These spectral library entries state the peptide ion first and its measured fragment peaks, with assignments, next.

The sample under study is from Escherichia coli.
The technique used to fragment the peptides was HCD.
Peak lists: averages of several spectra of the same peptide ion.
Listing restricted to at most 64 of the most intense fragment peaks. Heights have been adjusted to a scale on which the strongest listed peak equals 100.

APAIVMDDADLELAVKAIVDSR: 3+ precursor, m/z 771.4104
159.092 (8)
169.097 (69) b_2
171.113 (7) int. AV
175.119 (20) y_1
185.165 (9)
197.128 (7)
201.123 (14) int. DL-CO
215.139 (9)
229.119 (8) int. DL
240.134 (76) b_3
258.109 (25)
262.151 (100) y_2
282.181 (26) int. PAI
304.266 (8)
325.223 (44) a_4
339.203 (8)
343.198 (7)
353.218 (32) b_4
381.250 (12) int. PAIV
417.124 (7) int. DDAD
424.293 (12) a_5
428.213 (12)
429.210 (9)
452.286 (13) b_5
476.247 (11) y_4
508.261 (8)
525.280 (10)
526.271 (10)
543.293 (8)
545.275 (7)
548.165 (7)
565.240 (10)
589.328 (13) y_5
640.308 (9)
657.392 (8) y_12^2
658.322 (10)
660.369 (36) y_6
701.391 (15)
728.303 (16)
750.423 (9) y_14^2
753.389 (11)
754.384 (16)
788.463 (38) y_7
807.933 (10) y_15^2
816.419 (20)
865.453 (21) y_16^2
887.538 (24) y_8
915.488 (12)
930.974 (48) y_17^2
958.571 (34) y_9
980.507 (45) y_18^2
999.442 (10) b_10
1002.523 (46)
1037.043 (11) y_19^2
1049.520 (7)
1071.661 (24) y_10
1072.608 (18)
1073.062 (10)
1115.595 (9)
1172.635 (28)
1173.611 (12)
1200.690 (19) y_11
1201.678 (11) y_11 iso1
1313.763 (9)
Conf.: confident

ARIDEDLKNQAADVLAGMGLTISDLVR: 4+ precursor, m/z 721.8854
201.124 (8) int. IS
242.150 (7) int. LAG
243.109 (4) int. NQ
246.091 (5) int. GMG
254.150 (7) int. GLT-H2O
272.161 (6) int. GLT
274.188 (7) y_2
286.141 (4) int. ADV
342.203 (6)
387.272 (18) y_3
456.256 (6) b_4
478.283 (5) y_9-H2O^2
502.300 (22) y_4
575.303 (4) b_16^3
585.301 (6) b_5
589.331 (80) y_5
627.826 (5) b_11^2
663.343 (6) b_12^2
700.326 (20) b_6
702.416 (62) y_6
711.857 (5) b_13-H2O^2
712.355 (7) b_13-H2O^2 iso1
728.378 (7) b_21^3
756.391 (8)
761.390 (6) b_14-H2O^2
761.884 (10) b_14-NH3^2
770.392 (36) b_14^2
777.401 (4)
785.460 (13) y_7-H2O
803.463 (100) y_7
812.934 (5)
813.416 (27) b_7
818.426 (6) b_15-NH3^2
826.933 (18) b_15^2
830.438 (6)
862.456 (10) b_16^2
882.454 (8) b_17-NH3^2
890.964 (30) b_17^2
916.549 (18) y_8
941.503 (8) b_8
955.559 (10) y_9-H2O
973.570 (54) y_9
976.495 (6)
984.995 (14) b_19^2
1028.518 (4)
1083.055 (6) b_21-H2O^2
1104.610 (6) y_10
1143.619 (4) y_11-H2O
1161.633 (17) y_11
1232.666 (7) y_12
Conf.: confident

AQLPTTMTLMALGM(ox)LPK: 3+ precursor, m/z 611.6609
120.081 (100)
129.066 (8)
129.102 (43) y_1-H2O
130.065 (22)
130.086 (19) y_1-NH3
136.076 (63)
141.102 (12)
143.118 (19)
147.113 (25) y_1
155.082 (12)
157.133 (14)
158.093 (7)
159.092 (19)
166.050 (12)
169.098 (9)
169.134 (14)
171.113 (19)
173.129 (17)
175.119 (33)
181.097 (11)
183.077 (33) b_2-NH3
183.113 (9)
183.149 (12)
185.129 (10)
187.144 (16)
191.118 (11)
197.128 (10)
199.108 (10)
200.103 (79) b_2
201.123 (13)
211.144 (11)
215.140 (12)
217.136 (13)
226.155 (15) y_2-H2O
228.134 (8)
229.119 (10)
233.165 (11)
239.095 (12)
244.165 (60) y_2
247.108 (9)
254.150 (9)
258.145 (8)
282.145 (18)
299.063 (8)
313.187 (15) b_3
325.187 (8)
355.070 (17)
356.070 (22)
357.068 (13)
357.250 (11) y_3
497.310 (18) y_5-CH4SO
508.252 (9)
514.234 (13)
561.308 (44) y_5
627.321 (11)
674.391 (24) y_6
681.434 (15) y_7-CH4SO
745.427 (28) y_7
780.379 (16)
812.471 (14) y_8-CH4SO
826.411 (11) b_8-H2O
864.468 (11)
876.471 (20) y_8
957.503 (10) b_9
Conf.: confident

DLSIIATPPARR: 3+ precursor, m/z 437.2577
97.266 (17)
101.071 (8)
102.055 (23)
110.072 (56)
112.087 (10) immonium R-NH3
120.081 (21)
129.066 (7)
129.102 (53)
130.086 (9)
136.076 (10)
138.091 (9)
141.102 (19)
143.118 (37)
147.113 (15)
155.081 (9) int. AT-H2O
155.118 (10)
156.102 (12)
157.133 (12) int. IA-CO
159.113 (13)
171.113 (13)
173.092 (15) int. AT
173.128 (69)
175.119 (73) y_1
183.113 (23)
185.128 (22) int. IA
185.165 (24)
197.128 (31)
199.180 (20) int. II-CO
201.087 (9)
202.126 (28)
227.175 (10) int. II
229.118 (54) b_2
250.159 (6) y_4^2
269.676 (33)
288.203 (21)
290.171 (10) y_5-NH3^2
298.139 (39) b_3-H2O
298.685 (63) y_5^2
316.150 (16) b_3
324.165 (25)
349.208 (20) y_6^2
375.722 (10) y_7-H2O^2
384.727 (32) y_7^2
401.287 (29)
411.223 (9) b_4-H2O
422.250 (13) int. PPAR
441.269 (85) y_8^2
497.811 (26) y_9^2
499.310 (13) y_4
532.322 (11) y_10-H2O^2
538.346 (39)
541.327 (100) y_10^2
579.335 (19) y_5-NH3
596.362 (44) y_5
768.446 (15) y_7
Conf.: confident